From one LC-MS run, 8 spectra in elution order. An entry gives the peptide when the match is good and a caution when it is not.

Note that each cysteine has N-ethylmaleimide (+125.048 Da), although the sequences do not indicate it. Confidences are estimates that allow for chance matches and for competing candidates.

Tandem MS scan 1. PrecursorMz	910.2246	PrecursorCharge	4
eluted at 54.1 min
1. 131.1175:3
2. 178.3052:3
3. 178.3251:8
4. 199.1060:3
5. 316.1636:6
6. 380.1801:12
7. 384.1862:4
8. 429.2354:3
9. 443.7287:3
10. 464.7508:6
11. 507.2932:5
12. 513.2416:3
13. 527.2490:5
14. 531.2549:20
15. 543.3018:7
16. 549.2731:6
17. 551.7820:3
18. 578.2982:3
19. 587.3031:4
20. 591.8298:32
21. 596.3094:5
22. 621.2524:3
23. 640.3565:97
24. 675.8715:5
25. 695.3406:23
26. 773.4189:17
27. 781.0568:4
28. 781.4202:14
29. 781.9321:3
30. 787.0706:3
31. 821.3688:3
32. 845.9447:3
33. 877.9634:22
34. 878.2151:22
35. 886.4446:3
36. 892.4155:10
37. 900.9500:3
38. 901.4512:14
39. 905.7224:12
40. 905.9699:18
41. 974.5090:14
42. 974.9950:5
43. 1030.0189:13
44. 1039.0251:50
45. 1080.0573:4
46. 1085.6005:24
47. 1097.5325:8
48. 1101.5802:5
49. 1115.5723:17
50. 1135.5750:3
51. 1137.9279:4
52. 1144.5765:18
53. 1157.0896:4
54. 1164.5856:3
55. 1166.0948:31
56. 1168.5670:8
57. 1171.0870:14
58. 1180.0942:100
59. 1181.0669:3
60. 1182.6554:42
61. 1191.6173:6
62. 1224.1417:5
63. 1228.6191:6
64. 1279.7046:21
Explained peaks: 773.4189 [y7], 1085.6005 [y10 +PSK], 543.3018 [y10(2+)], 1182.6554 [y11 +P], 591.8298 [y11(2+)], 1279.7046 [y12 +P], 640.3565 [y12(2+)], 675.8715 [y13(2+) +A], 781.4202 [y15(2+) +PN], 974.5090 [y19(2+)], 1224.1417 [y23(2+)], 1137.9279 [y33(3+)], 877.9634 [y34(4+) +P], 1191.6173 [b12], 596.3094 [b12(2+)], 845.9447 [b16(2+)], 1039.0251 [b20(2+)], 1144.5765 [b22(2+) +PN], 1180.0942 [b23(2+) +A], 787.0706 [b23(3+)], 1228.6191 [b24(2+) +P], 1164.5856 [b34(3+)], 429.2354 [b8-H2O(2+)], 464.7508 [b9-H2O(2+)], 551.7820 [b11-H2O(2+)], 587.3031 [b12-H2O(2+)], 1030.0189 [b20-H2O(2+)], 1135.5750 [b22-H2O(2+)], 1171.0870 [b23-H2O(2+)], 199.1060 [a2], 905.7224 [p-H2O(4+)], 905.9699 [p-NH3(4+)], 316.1636 [int(APF)], 507.2932 [int(PPPSK)], 878.2151 [y34(4+) iso1]
Proposed sequence: EPPVRQPAASSAPFVRPSSDPNAPPPSKPPTMSLK - 90%
Mass error: -0.8 ppm

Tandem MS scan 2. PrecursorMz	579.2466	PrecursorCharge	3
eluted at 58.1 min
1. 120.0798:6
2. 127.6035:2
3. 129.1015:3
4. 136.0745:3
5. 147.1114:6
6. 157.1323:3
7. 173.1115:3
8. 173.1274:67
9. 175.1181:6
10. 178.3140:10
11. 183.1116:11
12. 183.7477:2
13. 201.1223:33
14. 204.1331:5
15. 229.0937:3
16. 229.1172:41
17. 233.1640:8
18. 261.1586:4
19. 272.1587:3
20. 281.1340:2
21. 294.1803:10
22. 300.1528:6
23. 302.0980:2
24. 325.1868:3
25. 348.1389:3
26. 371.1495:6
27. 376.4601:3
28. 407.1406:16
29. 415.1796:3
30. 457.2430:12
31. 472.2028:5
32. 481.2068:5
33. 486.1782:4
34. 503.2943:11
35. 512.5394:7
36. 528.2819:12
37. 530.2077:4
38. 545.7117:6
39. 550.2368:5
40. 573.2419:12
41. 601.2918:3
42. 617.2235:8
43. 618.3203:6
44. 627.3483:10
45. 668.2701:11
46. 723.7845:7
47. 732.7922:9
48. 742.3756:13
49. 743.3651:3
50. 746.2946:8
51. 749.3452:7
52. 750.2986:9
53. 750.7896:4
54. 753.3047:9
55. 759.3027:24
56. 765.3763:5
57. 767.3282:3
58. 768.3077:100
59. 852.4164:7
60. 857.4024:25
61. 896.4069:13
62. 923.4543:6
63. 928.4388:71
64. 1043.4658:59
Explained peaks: 175.1181 [y1 +R], 503.2943 [y4 +NTL], 618.3203 [y5 +D], 765.3763 [y6 +F], 852.4164 [y7 +S], 923.4543 [y8 +A], 668.2701 [y11(2+) +MQD(+37.95)], 732.7922 [y12(2+) +E], 768.3077 [y13(2+) +A], 512.5394 [y13(3+)], 550.2368 [y14(3+) +I], 201.1223 [b2 +SI], 272.1587 [b3 +A], 601.2918 [y5-NH3], 530.2077 [y9-NH3(2+)], 723.7845 [y12-H2O(2+)], 759.3027 [y13-H2O(2+)], 183.1116 [b2-H2O], 173.1274 [a2], 573.2419 [p-H2O(3+)], 120.0798 [imm(F)]
Proposed sequence: SIAEMQDASFDNTLR plus a calcium ion in place of two protons (+37.947 Da), site not determined - 90%

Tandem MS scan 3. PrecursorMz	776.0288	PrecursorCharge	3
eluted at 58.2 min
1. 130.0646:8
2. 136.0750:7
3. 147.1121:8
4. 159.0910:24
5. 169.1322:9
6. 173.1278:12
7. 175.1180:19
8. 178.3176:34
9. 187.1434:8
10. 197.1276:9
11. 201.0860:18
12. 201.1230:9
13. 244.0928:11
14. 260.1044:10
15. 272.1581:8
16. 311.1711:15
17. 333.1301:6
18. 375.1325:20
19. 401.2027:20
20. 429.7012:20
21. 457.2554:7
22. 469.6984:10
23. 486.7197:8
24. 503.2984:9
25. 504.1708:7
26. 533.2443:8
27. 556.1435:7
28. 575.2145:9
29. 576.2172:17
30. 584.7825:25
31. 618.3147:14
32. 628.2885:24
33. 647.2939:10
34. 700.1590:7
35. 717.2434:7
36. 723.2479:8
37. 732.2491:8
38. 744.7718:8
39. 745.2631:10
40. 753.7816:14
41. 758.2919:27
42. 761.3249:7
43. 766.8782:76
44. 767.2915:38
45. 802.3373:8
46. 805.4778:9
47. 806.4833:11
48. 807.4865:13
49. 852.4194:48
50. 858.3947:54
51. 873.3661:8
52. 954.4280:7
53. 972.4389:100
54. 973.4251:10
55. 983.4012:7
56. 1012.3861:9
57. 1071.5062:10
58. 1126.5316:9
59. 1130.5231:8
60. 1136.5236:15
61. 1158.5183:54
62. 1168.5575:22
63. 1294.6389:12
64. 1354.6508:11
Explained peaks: 175.1180 [y1 +R], 647.2939 [y5], 858.3947 [y7 +PN], 429.7012 [y7(2+)], 1071.5062 [y9 +VN], 1168.5575 [y10 +P], 584.7825 [y10(2+)], 802.3373 [b7], 873.3661 [b8 +A], 972.4389 [b9 +V], 486.7197 [b9(2+)], 1158.5183 [b10 +W], 628.2885 [b11(2+) +P], 1354.6508 [b12 +V], 954.4280 [b9-H2O], 1130.5231 [a10], 311.1711 [int(PVN)], 136.0750 [imm(Y)], 159.0910 [imm(W)]
Proposed sequence: YQ(+0.98)TGDHVAVWPVNPNDEVER - 85% or anything else - 15%
Mass error: -0.7 ppm

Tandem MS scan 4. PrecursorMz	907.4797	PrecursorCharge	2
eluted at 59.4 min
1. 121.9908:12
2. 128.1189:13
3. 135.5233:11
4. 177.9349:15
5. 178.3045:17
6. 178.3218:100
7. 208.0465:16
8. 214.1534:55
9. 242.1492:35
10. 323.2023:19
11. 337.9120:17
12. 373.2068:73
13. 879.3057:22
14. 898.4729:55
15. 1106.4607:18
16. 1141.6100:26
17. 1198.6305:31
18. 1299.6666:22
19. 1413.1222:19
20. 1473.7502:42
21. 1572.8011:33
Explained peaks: 373.2068 [y3 +PEK], 1141.6100 [y10], 1198.6305 [y11 +G], 1299.6666 [y12 +T], 1473.7502 [y14 +SS], 1572.8011 [y15 +V], 242.1492 [b2 +QI], 323.2023 [b3-H2O], 214.1534 [a2], 898.4729 [p-H2O(2+)]
Proposed sequence: QIVSSTGALDLQ(+0.98)QVPEK - 45% or QIVSSTGALDLQQ(+0.98)VPEK - 40% or anything else - 15%
The peaks do not settle the modification site.

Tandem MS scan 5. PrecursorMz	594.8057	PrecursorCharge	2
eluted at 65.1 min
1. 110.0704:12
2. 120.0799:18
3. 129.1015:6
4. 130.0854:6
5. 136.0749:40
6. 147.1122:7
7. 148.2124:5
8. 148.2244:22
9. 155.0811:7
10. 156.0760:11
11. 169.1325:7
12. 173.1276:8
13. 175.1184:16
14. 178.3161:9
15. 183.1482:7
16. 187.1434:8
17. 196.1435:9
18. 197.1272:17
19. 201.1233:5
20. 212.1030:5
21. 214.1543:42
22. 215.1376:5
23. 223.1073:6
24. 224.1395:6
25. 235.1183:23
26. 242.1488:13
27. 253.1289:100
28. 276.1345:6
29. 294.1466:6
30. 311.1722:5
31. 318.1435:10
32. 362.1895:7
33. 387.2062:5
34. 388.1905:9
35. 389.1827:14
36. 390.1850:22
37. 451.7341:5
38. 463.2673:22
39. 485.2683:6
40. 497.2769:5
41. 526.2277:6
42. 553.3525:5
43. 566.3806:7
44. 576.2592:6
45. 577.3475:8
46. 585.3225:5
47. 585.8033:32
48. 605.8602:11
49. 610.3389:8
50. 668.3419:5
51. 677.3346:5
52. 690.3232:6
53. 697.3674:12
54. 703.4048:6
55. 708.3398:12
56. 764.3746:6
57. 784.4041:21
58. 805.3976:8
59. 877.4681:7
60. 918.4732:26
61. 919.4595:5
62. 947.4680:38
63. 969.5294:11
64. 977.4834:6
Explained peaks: 156.0760 [y1 +H], 253.1289 [y2 +P], 463.2673 [y4 +PI], 610.3389 [y5 +F], 697.3674 [y6 +S], 784.4041 [y7 +S], 947.4680 [y8 +Y], 242.1488 [b2 +QI], 235.1183 [y2-H2O], 224.1395 [b2-H2O], 387.2062 [b3-H2O], 388.1905 [b3-NH3], 708.3398 [b6-H2O], 805.3976 [b7-H2O], 918.4732 [b8-H2O], 919.4595 [b8-NH3], 214.1543 [a2], 585.8033 [p-H2O(2+)], 110.0704 [imm(H)], 120.0799 [imm(F)], 136.0749 [imm(Y)]
Proposed sequence: QIYSSFPIPH - 99%
Mass error: -0.6 ppm

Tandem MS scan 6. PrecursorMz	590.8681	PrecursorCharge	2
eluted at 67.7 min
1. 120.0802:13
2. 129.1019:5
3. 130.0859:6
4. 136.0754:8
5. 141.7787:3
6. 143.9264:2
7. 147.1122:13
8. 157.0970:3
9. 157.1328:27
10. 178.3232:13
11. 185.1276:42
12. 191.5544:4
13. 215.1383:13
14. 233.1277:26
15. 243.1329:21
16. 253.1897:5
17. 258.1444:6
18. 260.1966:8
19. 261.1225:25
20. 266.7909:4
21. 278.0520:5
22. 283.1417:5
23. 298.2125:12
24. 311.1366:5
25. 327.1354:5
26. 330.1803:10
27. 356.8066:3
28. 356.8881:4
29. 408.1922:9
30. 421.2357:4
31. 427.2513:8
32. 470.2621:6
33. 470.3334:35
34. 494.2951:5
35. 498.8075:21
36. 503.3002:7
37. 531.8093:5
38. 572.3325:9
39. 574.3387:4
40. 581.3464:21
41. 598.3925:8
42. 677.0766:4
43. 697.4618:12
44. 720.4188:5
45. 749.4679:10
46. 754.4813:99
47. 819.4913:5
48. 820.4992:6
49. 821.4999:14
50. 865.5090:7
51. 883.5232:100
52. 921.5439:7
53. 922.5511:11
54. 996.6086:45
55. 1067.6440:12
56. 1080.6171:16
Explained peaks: 147.1122 [y1 +K], 260.1966 [y2 +I], 470.3334 [y4 +PL], 598.3925 [y5 +Q], 697.4618 [y6 +V], 754.4813 [y7 +G], 883.5232 [y8 +E], 996.6086 [y9 +I], 498.8075 [y9(2+)], 1067.6440 [y10 +A], 185.1276 [b2 +LA], 298.2125 [b3 +I], 427.2513 [b4 +E], 921.5439 [b9], 129.1019 [y1-H2O], 130.0859 [y1-NH3], 865.5090 [y8-H2O], 157.1328 [a2], 157.0970 [int(GV)], 215.1383 [int(IE-CO)], 243.1329 [int(IE)]
Proposed sequence: LAIEGVQPLIK - 99%
Mass error: -0.9 ppm

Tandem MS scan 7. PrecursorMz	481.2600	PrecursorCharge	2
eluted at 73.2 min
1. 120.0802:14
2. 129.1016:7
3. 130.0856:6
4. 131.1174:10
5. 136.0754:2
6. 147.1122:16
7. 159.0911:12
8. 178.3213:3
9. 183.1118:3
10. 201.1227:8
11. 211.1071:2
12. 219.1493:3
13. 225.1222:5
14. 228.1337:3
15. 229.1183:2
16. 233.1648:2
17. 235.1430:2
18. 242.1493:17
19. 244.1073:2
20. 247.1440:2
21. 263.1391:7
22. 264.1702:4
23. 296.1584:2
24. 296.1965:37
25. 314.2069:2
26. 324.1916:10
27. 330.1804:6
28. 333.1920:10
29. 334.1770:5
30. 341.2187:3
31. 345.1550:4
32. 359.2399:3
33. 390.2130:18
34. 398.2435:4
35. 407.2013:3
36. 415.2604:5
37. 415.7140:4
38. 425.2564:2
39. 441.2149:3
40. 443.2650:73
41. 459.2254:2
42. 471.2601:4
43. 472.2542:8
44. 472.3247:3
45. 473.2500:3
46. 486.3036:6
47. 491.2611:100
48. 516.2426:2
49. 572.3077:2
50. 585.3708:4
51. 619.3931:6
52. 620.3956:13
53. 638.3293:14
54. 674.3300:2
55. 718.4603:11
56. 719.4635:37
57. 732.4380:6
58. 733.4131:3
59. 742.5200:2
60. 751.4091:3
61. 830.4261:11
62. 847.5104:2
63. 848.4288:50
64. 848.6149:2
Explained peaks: 147.1122 [y1 +K], 333.1920 [y2 +W], 390.2130 [y3 +G], 491.2611 [y4 +T], 638.3293 [y5 +F], 751.4091 [y6 +L], 848.4288 [y7 +N(-17.03)], 211.1071 [b2 +LN(-17.03)], 324.1916 [b3 +L], 471.2601 [b4 +F], 572.3077 [b5 +T], 129.1016 [y1-H2O], 130.0856 [y1-NH3], 473.2500 [y4-H2O], 830.4261 [y7-H2O], 415.7140 [y7-H2O(2+)], 183.1118 [a2], 296.1965 [a3], 443.2650 [a4], 472.2542 [p-H2O(2+)], 244.1073 [int(GW)], 345.1550 [int(TGW)], 459.2254 [int(N(-17.03)LFT)], 120.0802 [imm(F)], 159.0911 [imm(W)]
Proposed sequence: LN(-17.03)LFTGWK - 75% or anything else - 25%

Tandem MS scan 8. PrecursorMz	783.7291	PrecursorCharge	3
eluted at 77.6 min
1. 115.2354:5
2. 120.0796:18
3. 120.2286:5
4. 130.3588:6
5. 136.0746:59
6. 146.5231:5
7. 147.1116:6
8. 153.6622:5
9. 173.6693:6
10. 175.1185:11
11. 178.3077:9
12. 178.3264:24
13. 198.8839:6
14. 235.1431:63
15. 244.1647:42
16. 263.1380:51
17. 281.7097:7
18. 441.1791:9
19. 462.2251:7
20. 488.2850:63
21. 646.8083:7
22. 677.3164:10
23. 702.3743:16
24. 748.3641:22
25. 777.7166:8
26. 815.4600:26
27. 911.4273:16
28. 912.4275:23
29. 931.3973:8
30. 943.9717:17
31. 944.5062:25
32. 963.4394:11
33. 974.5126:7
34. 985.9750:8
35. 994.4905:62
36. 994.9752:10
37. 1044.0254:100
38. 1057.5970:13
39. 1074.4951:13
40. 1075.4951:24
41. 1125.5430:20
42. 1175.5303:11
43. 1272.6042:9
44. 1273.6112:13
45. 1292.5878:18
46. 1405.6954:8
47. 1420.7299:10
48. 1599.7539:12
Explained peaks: 147.1116 [y1 +K], 244.1647 [y2 +P], 488.2850 [y4 +PF], 702.3743 [y6 +VD], 815.4600 [y7 +L], 944.5062 [y8 +E], 1057.5970 [y9 +L], 1420.7299 [y12 +Q(+0.98)YA], 943.9717 [y16(2+)], 994.4905 [y17(2+) +T], 1044.0254 [y18(2+) +V], 1125.5430 [y19(2+) +Y], 263.1380 [b2 +VY], 1292.5878 [b11], 646.8083 [b11(2+)], 1405.6954 [b12 +L], 985.9750 [y17-NH3(2+)], 911.4273 [b8-H2O], 912.4275 [b8-NH3], 235.1431 [a2], 777.7166 [p-H2O(3+)], 120.0796 [imm(F)], 136.0746 [imm(Y)]
Proposed sequence: VYVTSQNHQ(+0.98)YALELVDPFPK - 75% or VYVTSQN(+0.98)HQYALELVDPFPK - 15% or VYVTSQ(+0.98)NHQYALELVDPFPK - 5%
The peaks do not settle the modification site.

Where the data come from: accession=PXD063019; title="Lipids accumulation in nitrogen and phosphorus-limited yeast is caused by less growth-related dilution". The study covers Yarrowia lipolytica and Rhodotorula toruloides. The protease here was trypsin. Method used for fragmentation: HCD.